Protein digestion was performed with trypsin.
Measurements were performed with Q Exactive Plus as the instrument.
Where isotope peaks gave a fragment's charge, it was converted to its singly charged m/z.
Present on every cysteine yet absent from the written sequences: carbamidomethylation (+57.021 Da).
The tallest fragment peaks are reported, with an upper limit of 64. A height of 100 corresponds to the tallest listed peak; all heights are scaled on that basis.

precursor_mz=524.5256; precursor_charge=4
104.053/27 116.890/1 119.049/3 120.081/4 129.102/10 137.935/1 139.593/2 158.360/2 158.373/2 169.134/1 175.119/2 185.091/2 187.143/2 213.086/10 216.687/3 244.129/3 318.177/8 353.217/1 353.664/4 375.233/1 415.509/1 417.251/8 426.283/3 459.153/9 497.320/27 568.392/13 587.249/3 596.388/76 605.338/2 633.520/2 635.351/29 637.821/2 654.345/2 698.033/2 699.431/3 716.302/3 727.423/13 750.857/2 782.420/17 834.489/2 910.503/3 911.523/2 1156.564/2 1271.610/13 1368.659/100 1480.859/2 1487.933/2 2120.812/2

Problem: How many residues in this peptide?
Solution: A total of 18 residues.

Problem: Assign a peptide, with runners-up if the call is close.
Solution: RGVLAVMPDMDKFPYTVR
ID confidence: 0.99

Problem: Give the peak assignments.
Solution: 104.053 is immonium M; 120.081 is immonium F; 175.119 is y(1); 185.091 is PD-CO internal; 213.086 is PD internal; 244.129 is DK internal; 318.177 is y(5)++; 375.233 is y(3); 426.283 is b(4); 459.153 is PDMD internal; 497.320 is b(5); 568.392 is a(6); 587.249 is PDMDK internal; 596.388 is b(6); 635.351 is y(5); 699.431 is a(7); 727.423 is b(7); 782.420 is y(6); 910.503 is y(7); 1271.610 is y(10); 1368.659 is y(11)

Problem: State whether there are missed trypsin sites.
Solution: 2 altogether: after R1 and K12.